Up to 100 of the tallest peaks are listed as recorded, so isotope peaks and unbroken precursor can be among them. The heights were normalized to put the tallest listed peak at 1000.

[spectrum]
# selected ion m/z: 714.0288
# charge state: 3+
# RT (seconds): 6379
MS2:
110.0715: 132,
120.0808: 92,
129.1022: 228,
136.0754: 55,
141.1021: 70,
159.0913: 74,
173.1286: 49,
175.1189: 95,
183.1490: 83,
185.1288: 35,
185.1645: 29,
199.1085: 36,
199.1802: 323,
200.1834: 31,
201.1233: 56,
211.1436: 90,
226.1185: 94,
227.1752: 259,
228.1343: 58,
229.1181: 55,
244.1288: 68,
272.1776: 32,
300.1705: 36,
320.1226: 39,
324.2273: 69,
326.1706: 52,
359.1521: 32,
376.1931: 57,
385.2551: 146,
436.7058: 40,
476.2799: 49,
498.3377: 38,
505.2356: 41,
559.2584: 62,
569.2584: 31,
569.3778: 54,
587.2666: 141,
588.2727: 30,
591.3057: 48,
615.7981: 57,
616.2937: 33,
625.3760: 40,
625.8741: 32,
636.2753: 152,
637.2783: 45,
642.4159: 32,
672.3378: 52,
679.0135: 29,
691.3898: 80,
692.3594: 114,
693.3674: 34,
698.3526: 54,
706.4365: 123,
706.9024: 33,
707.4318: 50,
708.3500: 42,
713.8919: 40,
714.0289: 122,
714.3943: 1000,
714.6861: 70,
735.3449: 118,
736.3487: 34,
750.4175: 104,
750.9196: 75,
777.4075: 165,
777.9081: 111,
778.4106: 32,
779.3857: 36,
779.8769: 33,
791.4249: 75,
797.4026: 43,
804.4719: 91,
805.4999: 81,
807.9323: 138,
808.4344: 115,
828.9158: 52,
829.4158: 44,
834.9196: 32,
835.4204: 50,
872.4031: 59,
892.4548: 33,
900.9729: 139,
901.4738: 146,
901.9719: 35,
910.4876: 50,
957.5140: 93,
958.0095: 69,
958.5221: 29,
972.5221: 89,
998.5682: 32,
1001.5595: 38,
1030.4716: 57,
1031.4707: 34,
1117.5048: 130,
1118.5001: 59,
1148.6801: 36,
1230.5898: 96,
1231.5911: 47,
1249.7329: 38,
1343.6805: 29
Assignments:
y1: 175.12
y4: 376.19
y5: 505.24
y6: 636.28
y7: 735.34
y8: 872.40
y8++: 436.71
y10: 1030.47
y11: 1117.50
y11++: 559.26
y12: 1230.59
y12++: 615.80
y13: 1343.68
y13++: 672.34
y15++: 777.41
y16++: 834.92
b2: 229.12
b5: 587.27
b7: 797.40
b8: 910.49
b5-H2O: 569.26
b7-H2O: 779.39
a2: 201.12
precursor-NH3+++: 708.35
precursor+++: 714.03
internal PLL: 324.23
internal DPL: 326.17
immonium H: 110.07
b5 M+1: 588.27
y6 M+1: 637.28
y7 M+1: 736.35
y15++ M+1: 777.91
y15++ M+2: 778.41
y16++ M+1: 835.42
y10 M+1: 1031.47
y11 M+1: 1118.50
y12 M+1: 1231.59
Peptide candidates:
#1 [+27.9949]-SLDKDPLLLSGTHVMEGSGR (confidence 70%)
#2 S[+27.9949]LDKDPLLLSGTHVMEGSGR (confidence 15%)
#3 other (confidence 15%)
Source protein: Plasma membrane calcium-transporting ATPase 1 (Atp2b1, G5E829)
Protein positions: 253-272
Organism: Mus musculus
Neutral mass: 2139.065 Da

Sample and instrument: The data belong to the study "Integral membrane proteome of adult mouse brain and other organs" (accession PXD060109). Source organism: Mus musculus. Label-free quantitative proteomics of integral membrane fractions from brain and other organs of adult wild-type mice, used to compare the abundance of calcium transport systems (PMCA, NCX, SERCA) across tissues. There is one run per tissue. Recorded for this sample: genotype: wild type; material: forebrain; extract: integral membrane fraction (carbonate-extracted); time: adult. Digestion of the proteins employed trypsin.